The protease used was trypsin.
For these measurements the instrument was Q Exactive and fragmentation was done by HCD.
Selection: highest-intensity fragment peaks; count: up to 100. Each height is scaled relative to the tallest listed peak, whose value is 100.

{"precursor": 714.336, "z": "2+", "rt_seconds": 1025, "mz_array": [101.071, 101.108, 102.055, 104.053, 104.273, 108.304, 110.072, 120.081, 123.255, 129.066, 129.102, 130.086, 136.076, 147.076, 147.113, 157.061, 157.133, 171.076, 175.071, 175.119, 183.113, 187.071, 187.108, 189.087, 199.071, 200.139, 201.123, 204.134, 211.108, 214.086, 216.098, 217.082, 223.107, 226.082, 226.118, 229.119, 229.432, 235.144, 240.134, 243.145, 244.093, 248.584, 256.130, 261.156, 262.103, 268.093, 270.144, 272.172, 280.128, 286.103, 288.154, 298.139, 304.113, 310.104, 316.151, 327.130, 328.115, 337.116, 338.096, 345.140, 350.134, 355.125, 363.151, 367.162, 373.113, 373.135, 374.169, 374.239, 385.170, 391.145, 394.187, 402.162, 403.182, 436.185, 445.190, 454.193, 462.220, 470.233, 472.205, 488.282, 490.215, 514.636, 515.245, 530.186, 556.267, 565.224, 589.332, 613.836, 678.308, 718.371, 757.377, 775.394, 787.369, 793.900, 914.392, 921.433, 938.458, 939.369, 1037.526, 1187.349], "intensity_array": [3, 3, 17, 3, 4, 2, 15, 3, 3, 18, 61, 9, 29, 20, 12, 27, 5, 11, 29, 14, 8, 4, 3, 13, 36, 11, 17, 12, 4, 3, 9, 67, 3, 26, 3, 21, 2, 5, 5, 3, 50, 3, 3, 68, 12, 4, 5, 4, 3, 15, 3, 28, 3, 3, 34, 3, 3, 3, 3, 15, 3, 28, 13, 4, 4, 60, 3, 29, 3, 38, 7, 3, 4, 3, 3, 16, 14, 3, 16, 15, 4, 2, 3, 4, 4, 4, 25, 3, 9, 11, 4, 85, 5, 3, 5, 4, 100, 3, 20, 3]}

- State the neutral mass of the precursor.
  Using (m/z − 1.00728) × 2, the mass is 1426.657 Da.

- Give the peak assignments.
  938.458 y9, 775.394 y8, 261.156 y3, 217.082 internal SE, 129.102 y1-H2O, 373.135 b4-H2O, 244.093 b3-H2O, 391.145 b4, 199.071 internal SE-H2O, 316.151 internal SEV, 136.076 immonium Y, 374.239 y4, 175.071 b2, 298.139 internal SEV-H2O, 157.061 b2-H2O, 589.332 y6, 229.119 internal EV, 147.076 a2, 1037.526 y10, 201.123 internal EV-CO, 102.055 immonium E, 472.205 b5-H2O, 488.282 y5, 345.140 internal ETN, 286.103 internal SSE-H2O, 462.220 a5, 363.151 a4, 189.087 internal SE-CO, 204.134 y2, 147.113 y1, 262.103 b3, 718.371 y7, 216.098 internal TN, 130.086 y1-NH3, 490.215 b5, 757.377 y8-H2O, 211.108 internal EV-H2O, 403.182 internal SSEV, 921.433 y9-NH3, 187.071 internal GE, 304.113 internal SSE, 243.145 y3-H2O, 101.108 immonium K, 350.134 internal YGE, 402.162 internal GETN, 327.130 internal ETN-H2O, 187.108 y2-NH3

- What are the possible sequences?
  SSSEVYGETNIGGK, probability 99%

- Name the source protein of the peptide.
  Glycerol kinase (glpK, B6ER09), residues 220 to 233.

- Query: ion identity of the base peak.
  The peak at m/z 938.458 is assigned to y9, which represents the last 9 residues (YGETNIGGK), charge 1+.